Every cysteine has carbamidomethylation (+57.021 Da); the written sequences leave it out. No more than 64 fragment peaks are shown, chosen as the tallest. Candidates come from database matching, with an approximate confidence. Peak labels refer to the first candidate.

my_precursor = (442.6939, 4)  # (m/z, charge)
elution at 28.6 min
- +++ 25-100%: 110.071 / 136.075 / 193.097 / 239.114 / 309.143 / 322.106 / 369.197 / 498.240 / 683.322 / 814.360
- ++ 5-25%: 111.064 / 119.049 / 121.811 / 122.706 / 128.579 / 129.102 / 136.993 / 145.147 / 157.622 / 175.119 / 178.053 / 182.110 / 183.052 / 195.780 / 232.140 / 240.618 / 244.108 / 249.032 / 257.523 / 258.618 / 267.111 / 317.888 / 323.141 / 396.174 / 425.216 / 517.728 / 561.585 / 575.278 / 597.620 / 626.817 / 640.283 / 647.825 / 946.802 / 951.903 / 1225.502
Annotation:
ion	m/z
y1 +R	175.12
y2 +G	232.14
y3 +H	369.20
y4 +E	498.24
y6 +GQ	683.32
y7 +M	814.36
y9²⁺ +GY	517.73
b2 +TH	239.11
b8²⁺	396.17
y4-H2O²⁺	240.62
b4-H2O²⁺	244.11
b6-H2O²⁺	323.14
imm(H)	110.07
imm(Y)	136.08
Putative peptide: THEHGTAGYMGQEHGR
Probability correct: 99%
Other contenders: n/a
Monoisotopic mass: 1766.7543 Da
Matched intensity: 47%
Neutral mass: 1766.746 Da
Order not fixed by the main ion series: T1-H2, E3-A7, G11-Q12

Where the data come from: Recorded for this sample: organism: Brassica napus; material: rapeseed protein isolate; extract: alkaline extraction, acid precipitation, soluble at pH 7.2, ultrafiltration 3 kDa. The proteins underwent trypsin digestion. Instrument: Orbitrap Exploris 480 (fragmentation by HCD).